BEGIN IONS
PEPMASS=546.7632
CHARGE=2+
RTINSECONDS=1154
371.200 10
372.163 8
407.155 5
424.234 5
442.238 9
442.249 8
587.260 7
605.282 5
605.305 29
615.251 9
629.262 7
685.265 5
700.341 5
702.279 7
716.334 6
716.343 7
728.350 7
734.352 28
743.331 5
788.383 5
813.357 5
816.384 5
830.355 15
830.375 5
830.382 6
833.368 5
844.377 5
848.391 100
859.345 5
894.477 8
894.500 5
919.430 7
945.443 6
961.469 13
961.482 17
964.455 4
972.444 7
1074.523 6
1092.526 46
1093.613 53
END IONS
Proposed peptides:
1. MLNEYAHSK, 99%
Modifications: none
Error: +4.5 ppm
Explained intensity: 42%
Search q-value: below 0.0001
Observed mass: 1091.512 Da
Order not shown by the fragments: H7-K9
Annotation: y7 at 848.391; y5 at 605.305; y6 at 734.352; y8 at 961.469; y3 at 371.200; y4 at 442.238; y6-H2O at 716.334; y7-H2O at 830.382; internal NEY at 407.155; y4-H2O at 424.234

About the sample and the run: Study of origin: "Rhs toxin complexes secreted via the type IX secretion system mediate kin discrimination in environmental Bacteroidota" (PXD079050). Origin (species): Chryseobacterium nematophagum. Conditions of this sample: material: culture supernatant (secreted proteins); time: overnight culture; extract: TCA precipitation. Digestion of the proteins employed trypsin. Instrument for these spectra: timsTOF HT.